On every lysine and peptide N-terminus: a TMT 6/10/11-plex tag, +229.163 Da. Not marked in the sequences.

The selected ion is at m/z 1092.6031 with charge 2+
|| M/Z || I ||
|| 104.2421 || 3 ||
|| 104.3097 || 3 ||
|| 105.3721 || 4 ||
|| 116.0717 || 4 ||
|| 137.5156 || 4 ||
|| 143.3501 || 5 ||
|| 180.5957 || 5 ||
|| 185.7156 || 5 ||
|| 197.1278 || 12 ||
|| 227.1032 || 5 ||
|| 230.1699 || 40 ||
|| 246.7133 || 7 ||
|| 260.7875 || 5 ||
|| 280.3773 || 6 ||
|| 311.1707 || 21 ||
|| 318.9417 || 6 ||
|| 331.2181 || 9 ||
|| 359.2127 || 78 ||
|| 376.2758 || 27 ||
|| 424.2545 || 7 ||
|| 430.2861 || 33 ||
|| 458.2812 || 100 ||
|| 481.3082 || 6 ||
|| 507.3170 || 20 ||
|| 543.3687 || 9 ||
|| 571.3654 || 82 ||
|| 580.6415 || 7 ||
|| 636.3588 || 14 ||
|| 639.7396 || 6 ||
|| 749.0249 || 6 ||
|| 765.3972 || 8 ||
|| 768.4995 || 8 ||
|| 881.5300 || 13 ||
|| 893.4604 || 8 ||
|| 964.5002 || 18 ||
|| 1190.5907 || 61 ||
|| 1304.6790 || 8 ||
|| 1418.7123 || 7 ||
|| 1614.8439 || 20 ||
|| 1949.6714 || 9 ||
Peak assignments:
mz,ion
197.13,int(PV)
227.10,int(PE)
230.17,cleaved tag
311.17,int(PVN)
331.22,a1
359.21,b1
376.28,y1
424.25,int(IPVN)
430.29,a2
458.28,b2
507.32,y2
543.37,a3
571.37,b3
636.36,y3
765.40,y4
881.53,b6
893.46,y5
964.50,y6
1190.59,y8
Peptide: EVIPVNIPEAQEEMK
Confidence: near certain, 99%
Modifications: only the fixed ones
Formula: C91[13C]8H164N20[15N]2O30S
Error: +0.1 ppm
Share of listed intensity explained: 80%
Cleavages seen: 11 of 14
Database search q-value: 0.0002
Measured neutral mass: 2183.192 Da

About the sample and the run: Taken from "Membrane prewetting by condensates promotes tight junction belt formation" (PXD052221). Taxonomy: Canis lupus familiaris. Sample conditions: strain: MDCK-II. Digestion enzyme: trypsin. The mass spectrometer was Orbitrap Fusion Lumos.